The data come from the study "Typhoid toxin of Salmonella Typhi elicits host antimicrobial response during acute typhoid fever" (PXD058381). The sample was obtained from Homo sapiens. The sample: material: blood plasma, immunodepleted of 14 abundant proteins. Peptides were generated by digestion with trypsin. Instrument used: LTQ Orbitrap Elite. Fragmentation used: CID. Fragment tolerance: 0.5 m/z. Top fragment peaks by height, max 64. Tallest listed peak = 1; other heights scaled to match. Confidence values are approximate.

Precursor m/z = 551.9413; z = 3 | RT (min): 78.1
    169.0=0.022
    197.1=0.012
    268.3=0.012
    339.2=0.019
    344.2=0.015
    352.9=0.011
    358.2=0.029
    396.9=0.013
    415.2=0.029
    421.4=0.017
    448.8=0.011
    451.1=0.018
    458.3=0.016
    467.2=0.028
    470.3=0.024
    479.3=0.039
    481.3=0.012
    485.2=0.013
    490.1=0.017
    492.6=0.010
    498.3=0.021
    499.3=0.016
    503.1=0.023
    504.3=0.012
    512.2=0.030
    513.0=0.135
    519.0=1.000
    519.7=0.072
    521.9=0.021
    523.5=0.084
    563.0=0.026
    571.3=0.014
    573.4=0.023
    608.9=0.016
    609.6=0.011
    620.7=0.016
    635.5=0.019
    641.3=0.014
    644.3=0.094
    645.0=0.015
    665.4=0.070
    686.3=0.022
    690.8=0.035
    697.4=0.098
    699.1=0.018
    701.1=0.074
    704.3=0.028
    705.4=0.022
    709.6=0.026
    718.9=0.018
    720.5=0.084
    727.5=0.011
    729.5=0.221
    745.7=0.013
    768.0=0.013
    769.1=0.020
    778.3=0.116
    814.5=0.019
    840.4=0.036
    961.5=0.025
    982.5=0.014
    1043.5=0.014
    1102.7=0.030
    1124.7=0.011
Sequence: VPGLYYFVYHASHT
Estimated confidence: firm
Precursor mass error: +2.0 ppm
Matched intensity: 65%
Bonds covered: 10 of 13
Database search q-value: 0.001
From protein: Complement C1q subcomponent subunit C (C1QC, P02747)
Species: Homo sapiens
Precursor neutral mass: 1652.802 Da
Peaks accounted for:
    169.0=0.022 (a2)
    197.1=0.012 (n/a)
    268.3=0.012 (n/a)
    339.2=0.019 (n/a)
    344.2=0.015 (n/a)
    352.9=0.011 (n/a)
    358.2=0.029 (y6^2)
    396.9=0.013 (n/a)
    415.2=0.029 (y4)
    421.4=0.017 (n/a)
    448.8=0.011 (n/a)
    451.1=0.018 (n/a)
    458.3=0.016 (n/a)
    467.2=0.028 (n/a)
    470.3=0.024 (b8^2)
    479.3=0.039 (n/a)
    481.3=0.012 (n/a)
    485.2=0.013 (n/a)
    490.1=0.017 (n/a)
    492.6=0.010 (n/a)
    498.3=0.021 (n/a)
    499.3=0.016 (n/a)
    503.1=0.023 (n/a)
    504.3=0.012 (n/a)
    512.2=0.030 (n/a)
    513.0=0.135 (n/a)
    519.0=1.000 (y13^3)
    519.7=0.072 (n/a)
    521.9=0.021 (n/a)
    523.5=0.084 (n/a)
    563.0=0.026 (y9^2)
    571.3=0.014 (n/a)
    573.4=0.023 (n/a)
    608.9=0.016 (n/a)
    609.6=0.011 (n/a)
    620.7=0.016 (n/a)
    635.5=0.019 (n/a)
    641.3=0.014 (n/a)
    644.3=0.094 (y10^2)
    645.0=0.015 (n/a)
    665.4=0.070 (a6)
    686.3=0.022 (n/a)
    690.8=0.035 (n/a)
    697.4=0.098 (y6-H2O)
    699.1=0.018 (n/a)
    701.1=0.074 (y11^2)
    704.3=0.028 (n/a)
    705.4=0.022 (n/a)
    709.6=0.026 (n/a)
    718.9=0.018 (n/a)
    720.5=0.084 (y12-H2O^2)
    727.5=0.011 (n/a)
    729.5=0.221 (y12^2)
    745.7=0.013 (n/a)
    768.0=0.013 (n/a)
    769.1=0.020 (y13-H2O^2)
    778.3=0.116 (y13^2)
    814.5=0.019 (n/a)
    840.4=0.036 (b7)
    961.5=0.025 (y8)
    982.5=0.014 (n/a)
    1043.5=0.014 (n/a)
    1102.7=0.030 (b9)
    1124.7=0.011 (n/a)